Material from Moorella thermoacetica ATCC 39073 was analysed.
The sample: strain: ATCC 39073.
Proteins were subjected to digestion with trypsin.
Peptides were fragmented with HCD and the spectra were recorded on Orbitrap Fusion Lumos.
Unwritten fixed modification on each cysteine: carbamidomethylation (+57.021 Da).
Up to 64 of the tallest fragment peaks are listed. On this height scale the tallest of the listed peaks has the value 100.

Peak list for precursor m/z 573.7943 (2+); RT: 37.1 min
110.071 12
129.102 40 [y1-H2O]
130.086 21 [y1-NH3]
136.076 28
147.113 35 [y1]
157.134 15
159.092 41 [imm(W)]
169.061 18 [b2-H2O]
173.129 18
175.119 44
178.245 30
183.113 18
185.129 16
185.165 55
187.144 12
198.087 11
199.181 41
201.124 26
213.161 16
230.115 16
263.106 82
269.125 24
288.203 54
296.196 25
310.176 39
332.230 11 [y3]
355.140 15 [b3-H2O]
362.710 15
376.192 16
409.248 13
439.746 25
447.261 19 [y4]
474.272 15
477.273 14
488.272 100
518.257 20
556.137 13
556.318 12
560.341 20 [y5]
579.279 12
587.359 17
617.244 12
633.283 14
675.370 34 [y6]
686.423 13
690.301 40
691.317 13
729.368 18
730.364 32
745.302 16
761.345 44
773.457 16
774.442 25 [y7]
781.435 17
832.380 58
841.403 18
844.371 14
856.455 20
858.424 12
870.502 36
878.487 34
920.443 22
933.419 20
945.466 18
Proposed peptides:
  EGWVDLDGKK: strong, 90%
Elemental formula: C51H79N13O17
Theoretical neutral mass: 1145.5717 Da
Precursor mass error: +2.1 ppm
Intensity explained: 17%
Bond coverage: 6 of 9
Order not fixed by the main ion series: E1-W3, G8-K9